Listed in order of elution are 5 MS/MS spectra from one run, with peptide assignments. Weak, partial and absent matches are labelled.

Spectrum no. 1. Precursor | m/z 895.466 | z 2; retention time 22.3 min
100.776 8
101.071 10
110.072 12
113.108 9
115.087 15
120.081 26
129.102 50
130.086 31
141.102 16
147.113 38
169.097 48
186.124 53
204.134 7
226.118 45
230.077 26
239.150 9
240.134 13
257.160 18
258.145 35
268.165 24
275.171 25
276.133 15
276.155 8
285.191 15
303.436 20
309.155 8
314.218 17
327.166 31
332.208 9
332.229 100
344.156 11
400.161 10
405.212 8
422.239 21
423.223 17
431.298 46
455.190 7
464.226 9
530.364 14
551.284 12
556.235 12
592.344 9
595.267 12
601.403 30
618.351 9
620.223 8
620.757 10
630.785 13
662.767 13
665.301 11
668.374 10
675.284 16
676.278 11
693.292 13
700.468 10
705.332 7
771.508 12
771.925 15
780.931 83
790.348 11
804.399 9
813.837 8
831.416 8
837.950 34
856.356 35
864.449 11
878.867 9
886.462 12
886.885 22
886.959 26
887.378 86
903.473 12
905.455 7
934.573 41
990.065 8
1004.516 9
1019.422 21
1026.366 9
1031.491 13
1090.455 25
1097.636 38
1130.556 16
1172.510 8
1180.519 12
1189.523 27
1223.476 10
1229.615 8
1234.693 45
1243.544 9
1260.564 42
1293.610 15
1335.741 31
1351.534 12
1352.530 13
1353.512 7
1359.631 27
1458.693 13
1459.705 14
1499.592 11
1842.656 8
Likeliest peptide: DNPQTHYYAVAVVK(cam)K
P(correct): 75%
Labelled peaks: 332.229 y2+, 780.931 y13++, 129.102 y1-H2O+, 431.298 y3+, 1234.693 y10+, 226.118 PQ internal, 1260.564 b11+, 934.573 y8+, 147.113 y1+, 1097.636 y9+, 856.356 b7+, 837.950 y14++, 327.166 PQT internal, 130.086 y1-NH3+, 1335.741 y11+, 601.403 y5+, 1189.523 b10+, 1359.631 b12+, 230.077 b2+, 886.959 parent-NH3++, 1090.455 b9+, 1019.422 b8+, 314.218 y2-H2O+, 675.284 b6-H2O+, 285.191 VK(cam) internal, 771.925 y13-H2O++, 530.364 y4+, 1459.705 b13+ isotope, 1458.693 b13+, 693.292 b6+, 630.785 b11++, 110.072 H immonium, 595.267 b10++, 771.508 y7+, 886.462 parent-H2O++, 556.235 b5+, 665.301 a6+, 790.348 PQTHYY internal, 668.374 y11++, 700.468 y6+, 101.071 Q immonium, 1243.544 b11-NH3+, 464.226 PQTH internal, 309.155 PQT-H2O internal, 405.212 YAVA internal, 1172.510 b10-NH3+, 455.190 b4+

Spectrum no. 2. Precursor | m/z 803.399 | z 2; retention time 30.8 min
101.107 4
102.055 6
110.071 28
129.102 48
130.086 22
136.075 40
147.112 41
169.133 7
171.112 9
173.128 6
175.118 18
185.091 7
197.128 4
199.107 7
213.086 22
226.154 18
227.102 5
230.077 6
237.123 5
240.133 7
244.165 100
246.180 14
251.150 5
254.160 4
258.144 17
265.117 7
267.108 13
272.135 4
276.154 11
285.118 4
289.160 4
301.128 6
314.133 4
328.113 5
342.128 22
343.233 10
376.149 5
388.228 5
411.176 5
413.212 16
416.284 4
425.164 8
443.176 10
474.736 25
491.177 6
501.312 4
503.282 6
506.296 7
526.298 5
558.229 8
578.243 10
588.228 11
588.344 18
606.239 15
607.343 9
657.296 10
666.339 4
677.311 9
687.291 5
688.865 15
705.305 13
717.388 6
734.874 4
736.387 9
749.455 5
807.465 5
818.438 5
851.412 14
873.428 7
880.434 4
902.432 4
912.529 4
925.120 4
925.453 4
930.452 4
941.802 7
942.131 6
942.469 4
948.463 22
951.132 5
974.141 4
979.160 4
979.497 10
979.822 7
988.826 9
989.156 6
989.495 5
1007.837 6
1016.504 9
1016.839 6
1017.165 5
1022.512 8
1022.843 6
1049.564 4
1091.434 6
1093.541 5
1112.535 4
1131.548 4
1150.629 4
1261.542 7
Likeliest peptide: DNPQ(deam)THYYAVAVVK
P(correct): 75%
Alternatives: DN(deam)PQTHYYAVAVVK, 10%
These differ only in where the modification sits.
Labelled peaks for the leading candidate: 129.102 y1-H2O+, 147.112 y1+, 136.075 Y immonium, 110.071 H immonium, 130.086 y1-NH3+, 688.865 y12++, 246.180 y2+, 1261.542 b11+, 230.077 b2+, 1091.434 b9+, 749.455 y7+, 416.284 y4+, 1150.629 y10+, 912.529 y8+, 101.107 K immonium, 1049.564 y9+

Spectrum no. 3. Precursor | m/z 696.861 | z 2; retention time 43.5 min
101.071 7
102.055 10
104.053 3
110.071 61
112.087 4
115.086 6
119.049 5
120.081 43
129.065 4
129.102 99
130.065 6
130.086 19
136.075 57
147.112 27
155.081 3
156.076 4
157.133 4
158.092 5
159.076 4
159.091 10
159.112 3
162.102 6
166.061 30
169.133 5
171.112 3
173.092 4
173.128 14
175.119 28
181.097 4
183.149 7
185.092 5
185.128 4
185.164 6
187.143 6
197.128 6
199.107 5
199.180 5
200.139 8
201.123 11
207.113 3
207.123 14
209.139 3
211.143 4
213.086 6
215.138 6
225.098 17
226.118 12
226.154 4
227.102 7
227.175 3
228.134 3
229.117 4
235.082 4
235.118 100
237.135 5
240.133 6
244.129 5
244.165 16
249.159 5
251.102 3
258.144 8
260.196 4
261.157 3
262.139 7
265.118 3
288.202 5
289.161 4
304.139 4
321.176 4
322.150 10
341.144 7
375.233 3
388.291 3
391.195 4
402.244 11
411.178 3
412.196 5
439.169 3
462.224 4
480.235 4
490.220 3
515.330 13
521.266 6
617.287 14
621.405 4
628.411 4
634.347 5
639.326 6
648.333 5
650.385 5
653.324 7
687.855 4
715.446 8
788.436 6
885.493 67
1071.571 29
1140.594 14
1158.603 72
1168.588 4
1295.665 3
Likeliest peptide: PHSWPWQVSLR
P(correct): 99%
Elemental formula: C66H93N19O15
Backbone bonds with an ion: 8 of 10
Specificity: one end was not made by the enzyme
Labelled peaks: 235.118 b2+, 1158.603 y9+, 885.493 y7+, 110.071 H immonium, 1071.571 y8+, 175.119 y1+, 1140.594 y9-H2O+, 207.123 a2+, 322.150 b3+, 159.091 W immonium, 101.071 Q immonium, 639.326 y10-H2O++, 788.436 y6+, 648.333 y10++, 288.202 y2+, 412.196 PWQ internal, 158.092 y1-NH3+, 687.855 parent-H2O++, 304.139 b3-H2O+, 112.087 R-NH3 immonium, 375.233 y3+, 1295.665 y10+, 490.220 b4-H2O+, 411.178 HSW internal

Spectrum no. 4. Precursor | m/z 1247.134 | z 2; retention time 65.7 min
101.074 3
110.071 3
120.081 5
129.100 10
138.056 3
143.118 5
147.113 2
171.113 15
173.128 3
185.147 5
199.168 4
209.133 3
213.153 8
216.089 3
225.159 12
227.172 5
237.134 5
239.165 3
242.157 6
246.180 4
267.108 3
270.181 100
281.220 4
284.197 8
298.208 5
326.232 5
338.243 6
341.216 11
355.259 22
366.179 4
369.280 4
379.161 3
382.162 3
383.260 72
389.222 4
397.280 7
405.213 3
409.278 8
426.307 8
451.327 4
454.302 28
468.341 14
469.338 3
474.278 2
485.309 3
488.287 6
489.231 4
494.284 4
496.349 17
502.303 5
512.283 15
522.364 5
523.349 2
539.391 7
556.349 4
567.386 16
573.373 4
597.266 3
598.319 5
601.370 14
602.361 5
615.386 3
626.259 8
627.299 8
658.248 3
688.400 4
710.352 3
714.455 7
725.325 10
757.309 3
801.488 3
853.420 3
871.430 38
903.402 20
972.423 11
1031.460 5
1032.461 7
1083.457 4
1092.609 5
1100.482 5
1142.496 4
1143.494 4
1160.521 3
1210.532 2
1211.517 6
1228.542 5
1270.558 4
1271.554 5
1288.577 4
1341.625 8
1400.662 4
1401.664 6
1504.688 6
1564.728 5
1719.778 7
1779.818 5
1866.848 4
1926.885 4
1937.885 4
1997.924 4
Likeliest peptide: GLVLIAFSQYLQQ(deam)C(cam)PFDEHVK
P(correct): 90%
Alternatives: GLVLIAFSQYLQ(deam)QC(cam)PFDEHVK, 10%
These differ only in where the modification sits.
Elemental formula: C115H173N27O33S
Backbone bonds with an ion: 15 of 20
Labelled peaks for the leading candidate: 270.181 b3+, 383.260 b4+, 871.430 y7+, 496.349 b5+, 567.386 b6+, 512.283 y4+, 171.113 b2+, 725.325 PFDEHV internal, 626.259 PFDEH internal, 539.391 a6+, 397.280 VLIA internal, 714.455 b7+, 1032.461 y8+ isotope, 1401.664 y11+, 1779.818 y14+, 1031.460 y8+, 237.134 HV internal, 1564.728 y12+, 143.118 a2+, 1092.609 b10+, 120.081 F immonium, 1271.554 y10-NH3+, 246.180 y2+, 1270.558 y10-H2O+, 1288.577 y10+, 1143.494 y9-H2O+ isotope, 1142.496 y9-H2O+, 366.179 EHV internal, 1926.885 y15+, 1997.924 y16+, 110.071 H immonium, 801.488 b8+, 267.108 EH internal, 379.161 SQY internal, 853.420 y7-H2O+, 405.213 QYL internal, 147.113 y1+

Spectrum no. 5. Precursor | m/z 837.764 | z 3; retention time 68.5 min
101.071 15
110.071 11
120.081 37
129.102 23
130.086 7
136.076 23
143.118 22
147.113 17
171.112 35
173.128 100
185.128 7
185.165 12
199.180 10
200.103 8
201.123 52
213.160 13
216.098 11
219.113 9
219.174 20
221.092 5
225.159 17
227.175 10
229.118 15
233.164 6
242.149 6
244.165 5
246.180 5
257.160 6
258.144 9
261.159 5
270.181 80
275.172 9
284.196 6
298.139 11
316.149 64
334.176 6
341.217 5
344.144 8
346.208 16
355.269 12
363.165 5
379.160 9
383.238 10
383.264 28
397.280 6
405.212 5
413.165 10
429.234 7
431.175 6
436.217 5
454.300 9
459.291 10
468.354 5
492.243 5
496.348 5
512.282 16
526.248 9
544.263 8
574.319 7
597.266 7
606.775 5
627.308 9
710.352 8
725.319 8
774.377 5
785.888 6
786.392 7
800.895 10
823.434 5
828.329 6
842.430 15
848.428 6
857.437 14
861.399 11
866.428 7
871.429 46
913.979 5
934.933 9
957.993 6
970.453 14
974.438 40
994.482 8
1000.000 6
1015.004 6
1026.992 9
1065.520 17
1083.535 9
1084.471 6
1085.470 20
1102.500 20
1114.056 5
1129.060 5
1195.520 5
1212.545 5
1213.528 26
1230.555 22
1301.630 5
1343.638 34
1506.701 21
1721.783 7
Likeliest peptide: SLDLDSIIAEVK(hex)AQYEDIAQK
P(correct): 40%
Labelled peaks: 173.128 a2+, 316.149 b3+, 201.123 b2+, 129.102 y1-H2O+, 136.076 Y immonium, 1065.520 y9+, 147.113 y1+, 346.208 y3+, 101.071 Q immonium, 298.139 b3-H2O+, 459.291 y4+, 526.248 b5-H2O+, 1083.535 b18++, 258.144 y2-NH3+, 1026.992 b17++, 275.172 y2+, 994.482 y8+, 544.263 b5+, 344.144 DLD internal, 866.428 y7+, 429.234 b4+, 574.319 y5+, 130.086 y1-NH3+, 431.175 DLDS internal, 257.160 y2-H2O+, 363.165 AQY internal, 823.434 b14++

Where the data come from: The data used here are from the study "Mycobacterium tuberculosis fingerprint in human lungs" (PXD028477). The study's record names Homo sapiens and Mycobacterium tuberculosis H37Rv. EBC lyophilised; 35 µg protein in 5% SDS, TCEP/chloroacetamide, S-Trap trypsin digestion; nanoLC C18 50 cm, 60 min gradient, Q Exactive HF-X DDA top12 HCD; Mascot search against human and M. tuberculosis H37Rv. The sample: material: exhaled breath condensate; extract: total protein, trypsin digest. The digestion used trypsin. MS instrument: Q Exactive HF-X.